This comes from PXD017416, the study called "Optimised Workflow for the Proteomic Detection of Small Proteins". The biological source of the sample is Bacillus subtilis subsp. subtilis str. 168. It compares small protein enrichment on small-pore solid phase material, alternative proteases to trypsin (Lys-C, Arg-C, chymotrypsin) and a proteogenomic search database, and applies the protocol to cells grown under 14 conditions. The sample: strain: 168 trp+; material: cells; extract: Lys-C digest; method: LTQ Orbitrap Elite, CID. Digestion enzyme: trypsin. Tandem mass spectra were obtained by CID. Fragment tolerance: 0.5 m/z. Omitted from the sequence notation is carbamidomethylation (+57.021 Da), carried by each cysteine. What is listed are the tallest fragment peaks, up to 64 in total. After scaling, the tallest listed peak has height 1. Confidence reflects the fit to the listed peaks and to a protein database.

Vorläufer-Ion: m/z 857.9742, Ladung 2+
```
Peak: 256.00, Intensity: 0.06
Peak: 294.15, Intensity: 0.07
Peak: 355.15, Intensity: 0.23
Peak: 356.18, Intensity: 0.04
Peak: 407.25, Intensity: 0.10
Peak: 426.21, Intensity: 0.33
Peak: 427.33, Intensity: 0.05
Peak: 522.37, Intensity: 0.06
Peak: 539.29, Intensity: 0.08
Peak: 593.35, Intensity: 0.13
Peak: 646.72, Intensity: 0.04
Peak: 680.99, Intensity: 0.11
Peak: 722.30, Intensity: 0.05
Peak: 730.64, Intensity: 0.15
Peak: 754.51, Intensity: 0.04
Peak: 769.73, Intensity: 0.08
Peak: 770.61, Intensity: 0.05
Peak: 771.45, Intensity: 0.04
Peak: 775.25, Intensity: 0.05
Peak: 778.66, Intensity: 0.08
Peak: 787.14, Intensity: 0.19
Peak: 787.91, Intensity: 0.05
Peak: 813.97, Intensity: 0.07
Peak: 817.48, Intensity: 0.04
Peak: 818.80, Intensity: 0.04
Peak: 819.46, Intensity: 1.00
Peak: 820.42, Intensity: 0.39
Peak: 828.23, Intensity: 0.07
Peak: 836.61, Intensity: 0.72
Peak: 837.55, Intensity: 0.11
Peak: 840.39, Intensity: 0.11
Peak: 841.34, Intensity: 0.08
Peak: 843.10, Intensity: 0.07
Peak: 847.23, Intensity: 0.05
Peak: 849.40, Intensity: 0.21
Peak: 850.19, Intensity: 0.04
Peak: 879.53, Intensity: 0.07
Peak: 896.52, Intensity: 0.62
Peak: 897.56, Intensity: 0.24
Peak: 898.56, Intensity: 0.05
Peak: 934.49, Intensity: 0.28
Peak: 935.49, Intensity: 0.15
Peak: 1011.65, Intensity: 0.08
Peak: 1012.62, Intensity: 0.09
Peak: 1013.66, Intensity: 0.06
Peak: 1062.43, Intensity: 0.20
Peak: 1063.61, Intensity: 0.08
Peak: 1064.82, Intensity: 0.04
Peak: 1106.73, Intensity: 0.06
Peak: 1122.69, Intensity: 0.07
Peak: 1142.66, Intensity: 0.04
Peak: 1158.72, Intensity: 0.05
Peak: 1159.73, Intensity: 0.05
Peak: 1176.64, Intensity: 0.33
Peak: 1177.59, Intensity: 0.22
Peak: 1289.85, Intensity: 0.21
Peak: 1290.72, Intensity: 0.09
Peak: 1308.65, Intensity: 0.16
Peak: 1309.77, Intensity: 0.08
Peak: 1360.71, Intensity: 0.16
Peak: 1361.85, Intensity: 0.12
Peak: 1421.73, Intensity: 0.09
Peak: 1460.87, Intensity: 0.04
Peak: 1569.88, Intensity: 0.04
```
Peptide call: (+43.01)-VIVAINKDPEADIFK [90%]
Elemental formula: C78H127N19O24
Share of listed intensity explained: 70%
Cleavages seen: 13 of 14
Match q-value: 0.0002
Source protein: Electron transfer flavoprotein subunit alpha (etfA, P94551)
Location: 283-297
Organism: Bacillus subtilis
Neutral mass: 1713.934 Da
Stretches of unproven order: F14-K15
Interpreted peaks: 819.46 = y7, 896.52 = b8, 820.42 = y7 M+1, 1176.64 = y10, 426.21 = b4, 934.49 = y8, 897.56 = b8 M+1, 355.15 = b3, 1177.59 = y10 M+1, 1289.85 = y11, 1062.43 = y9, 787.14 = y14 2+, 1308.65 = b12, 1360.71 = y12, 935.49 = y8 M+1, 730.64 = y13 2+, 593.35 = y5, 1361.85 = y12 M+1, 680.99 = y12 2+, 407.25 = y3, 1421.73 = b13, 1290.72 = y11 M+1, 539.29 = b5, 1309.77 = b12 M+1, 1063.61 = y9 M+1, 294.15 = y2, 1122.69 = b10, 879.53 = b8-NH3, 522.37 = y4, 427.33 = b4 M+1, 1158.72 = y10-H2O, 722.30 = y6, 356.18 = b3 M+1